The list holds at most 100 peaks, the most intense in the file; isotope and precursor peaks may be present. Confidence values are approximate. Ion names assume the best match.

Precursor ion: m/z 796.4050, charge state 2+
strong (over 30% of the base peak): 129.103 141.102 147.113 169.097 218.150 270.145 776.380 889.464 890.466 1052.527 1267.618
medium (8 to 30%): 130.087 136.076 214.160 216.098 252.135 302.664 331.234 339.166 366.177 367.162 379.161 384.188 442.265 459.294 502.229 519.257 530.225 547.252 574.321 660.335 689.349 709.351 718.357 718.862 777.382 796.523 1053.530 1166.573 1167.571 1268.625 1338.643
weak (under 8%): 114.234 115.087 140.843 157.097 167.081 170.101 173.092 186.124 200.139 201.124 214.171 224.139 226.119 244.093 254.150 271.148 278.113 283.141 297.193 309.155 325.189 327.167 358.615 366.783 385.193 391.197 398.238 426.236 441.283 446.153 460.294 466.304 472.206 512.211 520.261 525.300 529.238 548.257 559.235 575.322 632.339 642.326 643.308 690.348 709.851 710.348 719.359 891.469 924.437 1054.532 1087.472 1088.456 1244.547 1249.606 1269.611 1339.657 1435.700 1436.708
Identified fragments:
| m/z | ion |
|---|---|
| 129.103 | a2 |
| 130.087 | y1-NH3 |
| 136.076 | imm(Y) |
| 141.102 | PA-CO internal |
| 147.113 | y1 |
| 157.097 | b2 |
| 169.097 | PA internal |
| 170.101 | PA internal isotope |
| 173.092 | AT internal |
| 200.139 | y2-H2O |
| 201.124 | y2-NH3 |
| 216.098 | TN internal |
| 218.150 | y2 |
| 244.093 | DQ internal |
| 252.135 | PAT-H2O internal |
| 254.150 | b3 |
| 270.145 | PAT internal |
| 271.148 | PAT internal isotope |
| 278.113 | NY internal |
| 297.193 | a4 |
| 325.189 | b4 |
| 331.234 | y3 |
| 379.161 | TNY internal |
| 384.188 | PATN internal |
| 385.193 | PATN internal isotope |
| 391.197 | NYL internal |
| 398.238 | a5 |
| 426.236 | b5 |
| 441.283 | y4-H2O |
| 442.265 | y4-NH3 |
| 446.153 | SDDQ internal |
| 459.294 | y4 |
| 460.294 | y4 isotope |
| 472.206 | DDQL internal |
| 547.252 | PATNY internal |
| 548.257 | PATNY internal isotope |
| 574.321 | y5 |
| 575.322 | y5 isotope |
| 660.335 | PATNYL internal |
| 689.349 | y6 |
| 690.348 | y6 isotope |
| 709.351 | y13-H2O²⁺ |
| 709.851 | y13-H2O²⁺ isotope |
| 710.348 | y13-H2O²⁺ 2nd isotope |
| 718.357 | y13²⁺ |
| 718.862 | y13²⁺ isotope |
| 719.359 | y13²⁺ 2nd isotope |
| 776.380 | y7 |
| 777.382 | y7 isotope |
| 889.464 | y8 |
| 890.466 | y8 isotope |
| 891.469 | y8 2nd isotope |
| 1052.527 | y9 |
| 1053.530 | y9 isotope |
| 1054.532 | y9 2nd isotope |
| 1166.573 | y10 |
| 1167.571 | y10 isotope |
| 1244.547 | b12-NH3 |
| 1249.606 | y11-H2O |
| 1267.618 | y11 |
| 1268.625 | y11 isotope |
| 1435.700 | y13 |
| 1436.708 | y13 isotope |
Leading candidate: GVPATNYLSDDQLAK, 0.99
Calculated mass: 1590.7890 Da; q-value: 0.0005; Neutral mass: 1590.795 Da; Order not shown by the fragments: G1-V2

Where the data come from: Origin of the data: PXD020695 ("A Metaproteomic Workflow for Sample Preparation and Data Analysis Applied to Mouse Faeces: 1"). Recorded for this sample: organism: mouse gut metagenome; material: faeces. The digestion used trypsin. Recorded with HCD fragmentation (instrument: Q Exactive HF).